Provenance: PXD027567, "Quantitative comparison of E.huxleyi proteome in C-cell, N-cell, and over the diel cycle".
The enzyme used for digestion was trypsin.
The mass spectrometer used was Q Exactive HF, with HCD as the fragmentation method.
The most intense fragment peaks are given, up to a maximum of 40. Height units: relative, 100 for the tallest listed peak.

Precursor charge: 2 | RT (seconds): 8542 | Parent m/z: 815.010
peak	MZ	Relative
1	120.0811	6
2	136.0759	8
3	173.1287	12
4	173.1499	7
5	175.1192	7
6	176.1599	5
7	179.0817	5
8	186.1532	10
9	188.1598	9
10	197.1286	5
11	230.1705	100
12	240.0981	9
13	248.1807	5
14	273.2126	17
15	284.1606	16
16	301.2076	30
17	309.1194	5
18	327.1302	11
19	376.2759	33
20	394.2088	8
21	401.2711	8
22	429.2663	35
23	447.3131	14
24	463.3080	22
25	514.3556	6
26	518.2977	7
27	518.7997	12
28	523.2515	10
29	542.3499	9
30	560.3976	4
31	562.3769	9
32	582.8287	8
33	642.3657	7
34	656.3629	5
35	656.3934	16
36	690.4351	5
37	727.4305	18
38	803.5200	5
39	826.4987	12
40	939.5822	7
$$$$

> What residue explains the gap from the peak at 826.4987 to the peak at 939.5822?
Subtraction gives 113.0835, which matches the residue mass of leucine or isoleucine (L/I) (113.0841).

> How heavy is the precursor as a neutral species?
Evaluating 2 × (m/z − 1.00728) gives 1628.005 Da.

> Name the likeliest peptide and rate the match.
(+229.16)-AQINAVIQVSK(+229.16)
Confidence: near certain

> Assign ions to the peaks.
230.1705 whole tag | 273.2126 a1 | 301.2076 b1 | 376.2759 y1 | 401.2711 a2 | 429.2663 b2 | 463.3080 y2 | 514.3556 a3 | 542.3499 b3 | 562.3769 y3 | 656.3934 b4 | 690.4351 y4 | 727.4305 b5 | 803.5200 y5 | 826.4987 b6 | 939.5822 b7

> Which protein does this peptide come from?
Clp protease ATP binding subunit (clpC, Q4G3D0), residues 451 to 461 (shared; other genes: 1).

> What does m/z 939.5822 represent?
That's b7 at m/z 939.5822, in other words the first 7 residues (AQINAVI), charge 1+.

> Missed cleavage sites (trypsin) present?
No, none.

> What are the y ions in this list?
y1, y2, y3, y4 and y5.